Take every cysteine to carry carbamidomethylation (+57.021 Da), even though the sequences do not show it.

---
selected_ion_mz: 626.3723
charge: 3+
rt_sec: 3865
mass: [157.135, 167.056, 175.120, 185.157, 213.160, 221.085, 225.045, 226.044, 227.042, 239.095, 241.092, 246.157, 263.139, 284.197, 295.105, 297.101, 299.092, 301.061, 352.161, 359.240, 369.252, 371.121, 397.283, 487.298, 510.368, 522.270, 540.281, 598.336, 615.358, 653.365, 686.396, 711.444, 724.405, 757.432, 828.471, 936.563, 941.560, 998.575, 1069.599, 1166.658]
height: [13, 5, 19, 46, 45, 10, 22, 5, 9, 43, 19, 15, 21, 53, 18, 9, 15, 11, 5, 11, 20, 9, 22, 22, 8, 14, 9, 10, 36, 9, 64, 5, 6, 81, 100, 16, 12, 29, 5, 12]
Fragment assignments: 175.12 y1; 246.16 y2; 359.24 y3; 487.30 y4; 615.36 y5; 686.40 y6; 757.43 y7; 828.47 y8; 941.56 y9; 998.58 y10; 1166.66 y12; 213.16 b2; 284.20 b3; 397.28 b4; 510.37 b5; 711.44 b8; 936.56 b11; 598.34 y5-NH3
Shortlist:
#1 LVAIIGSGPAGLAAAQQLAR - 99%
Formula: C83H145N25O24; Precursor mass error: +3.0 ppm; Share of listed intensity explained: 64%; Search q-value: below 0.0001; Protein's organism: Brucella abortus; Order taken from the database: L1-V2, G6-G8, P9-A10

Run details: Sample origin: Brucella abortus. Peptides were generated by digestion with trypsin. Recorded on Q Exactive.